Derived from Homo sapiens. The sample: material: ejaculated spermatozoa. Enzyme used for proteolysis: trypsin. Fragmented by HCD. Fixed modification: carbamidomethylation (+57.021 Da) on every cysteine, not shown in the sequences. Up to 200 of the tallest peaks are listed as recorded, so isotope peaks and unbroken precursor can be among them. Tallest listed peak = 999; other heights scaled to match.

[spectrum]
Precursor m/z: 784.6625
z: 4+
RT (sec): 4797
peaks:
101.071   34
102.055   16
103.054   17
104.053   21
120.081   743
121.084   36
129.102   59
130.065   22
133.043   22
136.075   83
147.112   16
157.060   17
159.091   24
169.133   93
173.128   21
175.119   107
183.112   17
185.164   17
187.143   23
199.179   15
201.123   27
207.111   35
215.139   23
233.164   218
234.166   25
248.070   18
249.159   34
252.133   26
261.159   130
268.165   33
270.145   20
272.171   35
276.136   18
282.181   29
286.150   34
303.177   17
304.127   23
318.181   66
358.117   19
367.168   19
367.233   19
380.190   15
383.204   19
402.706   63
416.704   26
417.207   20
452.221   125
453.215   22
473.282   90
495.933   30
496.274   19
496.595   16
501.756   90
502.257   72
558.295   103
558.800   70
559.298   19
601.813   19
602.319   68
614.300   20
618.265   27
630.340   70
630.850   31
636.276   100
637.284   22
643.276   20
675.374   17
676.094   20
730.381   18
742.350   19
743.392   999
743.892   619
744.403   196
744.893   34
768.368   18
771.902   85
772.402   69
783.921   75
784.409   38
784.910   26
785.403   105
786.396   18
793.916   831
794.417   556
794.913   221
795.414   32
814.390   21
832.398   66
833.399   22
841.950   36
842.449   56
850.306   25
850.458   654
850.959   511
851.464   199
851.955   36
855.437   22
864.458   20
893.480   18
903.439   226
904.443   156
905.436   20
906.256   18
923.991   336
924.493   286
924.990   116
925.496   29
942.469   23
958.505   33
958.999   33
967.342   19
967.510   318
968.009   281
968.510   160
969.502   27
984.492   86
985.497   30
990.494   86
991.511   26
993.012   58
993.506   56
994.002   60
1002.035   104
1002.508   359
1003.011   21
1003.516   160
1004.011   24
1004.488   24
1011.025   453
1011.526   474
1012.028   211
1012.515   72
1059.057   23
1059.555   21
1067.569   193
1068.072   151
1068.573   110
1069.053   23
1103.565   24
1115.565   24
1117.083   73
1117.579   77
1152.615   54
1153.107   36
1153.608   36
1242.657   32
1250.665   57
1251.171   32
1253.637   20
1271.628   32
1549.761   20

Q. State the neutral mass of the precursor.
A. 3134.621 Da, where the mass equals 4 times (m/z − 1.00728).

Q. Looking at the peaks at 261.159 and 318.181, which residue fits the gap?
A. That is a gap of 57.022, so it matches glycine (G) (residue mass 57.021).

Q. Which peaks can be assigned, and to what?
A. 175.119 [y1 +R]; 303.177 [y2 +Q]; 473.282 [y4 +AV]; 602.319 [y5 +E]; 730.381 [y6 +Q]; 990.494 [y8 +PY]; 1103.565 [y9 +L]; 630.340 [y10^2 +R]; 743.392 [y12^2 +PE]; 495.933 [y12^3]; 793.916 [y13^2 +T]; 850.458 [y14^2 +L]; 923.991 [y15^2 +F]; 967.510 [y16^2 +S]; 1011.025 [y17^2 +S]; 1067.569 [y18^2 +L]; 1117.083 [y19^2 +V]; 1152.615 [y20^2 +A]; 1250.665 [y22^2 +PV]; 261.159 [b2 +LF]; 318.181 [b3 +G]; 636.276 [b6 +ASC]; 832.398 [b8 +PV]; 903.439 [b9 +A]; 1002.508 [b10 +V]; 286.150 [y2-17]; 1242.657 [y10-17]; 841.950 [y14-17^2]; 958.505 [y16-18^2]; 1002.035 [y17-18^2]; 1059.057 [y18-17^2]; 618.265 [b6-18]; 814.390 [b8-18]; 984.492 [b10-18]; 1271.628 [b13-18]; 233.164 [a2]; 173.128 [internal LS-28]; 183.112 [internal LS-18]; 187.143 [internal LT-28]; 201.123 [internal LS]; 215.139 [internal LT]; 248.070 [internal SC]; 268.165 [internal PVA]; 276.136 [internal FGA]; 367.233 [internal PVAV]; 383.204 [internal PER]; 101.071 [imm Q]; 102.055 [imm E]; 120.081 [imm F]; 133.043 [imm C(cam)]; 136.075 [imm Y]; 121.084 [imm F iso1]; 234.166 [a2 iso1]; 637.284 [b6 iso1]; 743.892 [y12^2 iso1]; 794.417 [y13^2 iso1]; 794.913 [y13^2 iso2]; 795.414 [y13^2 iso3]; 833.399 [b8 iso1]; 842.449 [y14-17^2 iso1]; 850.959 [y14^2 iso1]; 851.464 [y14^2 iso2]; 904.443 [b9 iso1]; 924.493 [y15^2 iso1]; 924.990 [y15^2 iso2]; 925.496 [y15^2 iso3]; 958.999 [y16-18^2 iso1]; 968.009 [y16^2 iso1]; 968.510 [y16^2 iso2]; 985.497 [b10-18 iso1]; 1003.516 [b10 iso1]; 1011.526 [y17^2 iso1]; 1012.028 [y17^2 iso2]; 1059.555 [y18-17^2 iso1]; 1068.072 [y18^2 iso1]; 1068.573 [y18^2 iso2]; 1117.579 [y19^2 iso1]; 1153.107 [y20^2 iso1]; 1153.608 [y20^2 iso2]; 1251.171 [y22^2 iso1]

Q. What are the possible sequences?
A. LFGASCPVAVLSSFLTPERLPYQEAVQR
Confidence in the match: 99%

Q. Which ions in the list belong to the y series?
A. y1, y2, y4, y5, y6, y8, y9, y10, y12, y13, y14, y15, y16, y17, y18, y19, y20 and y22.

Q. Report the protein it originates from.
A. Alpha-mannosidase 2C1 (MAN2C1, Q9NTJ4), residues 35 to 62.